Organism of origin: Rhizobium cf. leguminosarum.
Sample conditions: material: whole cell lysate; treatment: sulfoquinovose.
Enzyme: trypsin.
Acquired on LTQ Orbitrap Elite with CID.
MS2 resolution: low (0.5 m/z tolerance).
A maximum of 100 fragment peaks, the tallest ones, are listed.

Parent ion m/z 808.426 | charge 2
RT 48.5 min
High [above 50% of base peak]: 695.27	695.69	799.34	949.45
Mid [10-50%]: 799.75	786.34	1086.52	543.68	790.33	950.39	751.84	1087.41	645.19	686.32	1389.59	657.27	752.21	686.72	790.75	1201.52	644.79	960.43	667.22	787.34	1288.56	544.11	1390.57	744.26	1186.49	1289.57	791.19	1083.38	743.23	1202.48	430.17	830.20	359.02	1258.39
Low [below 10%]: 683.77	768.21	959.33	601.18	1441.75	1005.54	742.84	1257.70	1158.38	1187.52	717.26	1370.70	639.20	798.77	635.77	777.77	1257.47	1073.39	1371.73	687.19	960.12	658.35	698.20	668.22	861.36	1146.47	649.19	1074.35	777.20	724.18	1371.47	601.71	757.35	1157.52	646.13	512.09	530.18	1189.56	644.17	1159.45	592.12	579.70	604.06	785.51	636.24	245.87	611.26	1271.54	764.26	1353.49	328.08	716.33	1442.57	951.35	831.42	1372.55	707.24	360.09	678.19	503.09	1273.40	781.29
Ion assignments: 328.08 = b3 | 430.17 = y4 | 530.18 = b5 | 543.68 = y9^2 | 601.18 = y10^2 | 644.79 = y11^2 | 649.19 = b6-H2O | 657.27 = y6 | 658.35 = y6 M+1 | 667.22 = b6 | 668.22 = b6 M+1 | 686.32 = y12-H2O^2 or b12^2 | 695.27 = y12^2 | 751.84 = y13^2 | 786.34 = y7 | 787.34 = y7 M+1 | 799.34 = parent-H2O^2 | 830.20 = b7 | 949.45 = y8 | 950.39 = y8 M+1 | 959.33 = b8 | 1073.39 = b9 | 1074.35 = b9 M+1 | 1086.52 = y9 | 1087.41 = y9 M+1 | 1186.49 = b10 | 1187.52 = b10 M+1 | 1201.52 = y10 | 1202.48 = y10 M+1 | 1257.47 = b11 | 1271.54 = y11-NH3 | 1288.56 = y11 | 1289.57 = y11 M+1 | 1370.70 = b12 | 1389.59 = y12 | 1390.57 = y12 M+1 | 1441.75 = b13 | 1442.57 = b13 M+1
Possible identities:
- ILTSDHYENLALAR: confident, 99%
Chemical formula: C71H114N20O23
Theoretical neutral mass: 1614.8366 Da
Share of listed intensity explained: 56%
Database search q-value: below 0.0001
Stretches of unproven order: none